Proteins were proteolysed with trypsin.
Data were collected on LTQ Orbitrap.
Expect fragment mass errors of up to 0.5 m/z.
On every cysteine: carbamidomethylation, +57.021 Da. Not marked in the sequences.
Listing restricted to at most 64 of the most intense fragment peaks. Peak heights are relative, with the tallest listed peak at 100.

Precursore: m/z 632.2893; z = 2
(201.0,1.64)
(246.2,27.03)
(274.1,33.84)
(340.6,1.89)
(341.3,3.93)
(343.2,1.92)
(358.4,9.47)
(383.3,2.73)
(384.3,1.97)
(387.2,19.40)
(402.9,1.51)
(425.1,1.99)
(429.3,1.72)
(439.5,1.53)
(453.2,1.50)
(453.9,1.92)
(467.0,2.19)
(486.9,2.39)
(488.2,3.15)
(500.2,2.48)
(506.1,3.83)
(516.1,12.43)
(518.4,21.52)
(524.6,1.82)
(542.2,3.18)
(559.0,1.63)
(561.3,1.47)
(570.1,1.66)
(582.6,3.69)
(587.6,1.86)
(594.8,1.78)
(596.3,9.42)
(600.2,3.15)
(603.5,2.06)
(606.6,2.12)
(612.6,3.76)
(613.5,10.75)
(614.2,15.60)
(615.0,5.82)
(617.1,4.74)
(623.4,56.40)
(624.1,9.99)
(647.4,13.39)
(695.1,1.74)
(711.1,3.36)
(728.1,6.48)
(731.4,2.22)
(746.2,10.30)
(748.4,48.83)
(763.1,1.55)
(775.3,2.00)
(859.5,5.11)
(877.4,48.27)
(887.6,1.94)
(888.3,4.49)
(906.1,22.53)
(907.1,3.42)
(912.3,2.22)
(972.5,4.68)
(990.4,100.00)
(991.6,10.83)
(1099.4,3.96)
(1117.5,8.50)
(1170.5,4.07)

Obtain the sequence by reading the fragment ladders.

The neutral mass is 1262.564 Da for the 2+ precursor at m/z 632.2893.

y ladder from the C-terminus, baseline water + proton = 19.018:
y ion 358.4: +339.4 = an unresolved gap
y ion 518.4: +160.0 = C(+57.02)
y ion 647.4: +129.0 = E
y ion 748.4: +101.0 = T
y ion 877.4: +129.0 = E
y ion 990.4: +113.0 = L/I
Remaining mass between the last y ion and MH+: 273.2 = a gap, perhaps C(+57.02) + L/I, or S + W

b series, reading in from the N-terminus, initial value a proton (1.007):
b2 274.1: +273.1 = a gap, perhaps C(+57.02) + L/I, or S + W
b3 387.2: +113.1 = L/I
b4 516.1: +128.9 = E
b5 617.1: +101.0 = T
b6 746.2: +129.1 = E
b7 906.1: +159.9 = C(+57.02)
b9 1117.5: +211.4 = a gap, perhaps N + P
The last b ion falls 128.1 short of MH+ minus water, which corresponds to K/Q

Partial sequence: {273.1}LETEC{211.4}(K/Q). Read L as L or I.

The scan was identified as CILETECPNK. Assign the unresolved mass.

273.1 Da is C(cam)I, whose residues add up to 273.115.
211.4 Da is PN, whose residues add up to 211.096.
Total: 1262.564 Da calculated, 1262.564 Da from the precursor.

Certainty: confident
Peak assignments:
990.4: y8
623.4: parent-H2O++
748.4: y6
877.4: y7
274.1: b2
246.2: a2
906.1: b7
518.4: y4
387.2: b3
647.4: y5
516.1: b4
991.6: y8 isotope
746.2: b6
624.1: parent-NH3++
358.4: y3
1117.5: b9
859.5: y7-H2O
617.1: b5
972.5: y8-H2O
888.3: b7-H2O
1099.4: b9-H2O
907.1: b7 isotope
488.2: a4
500.2: y4-H2O
731.4: y6-NH3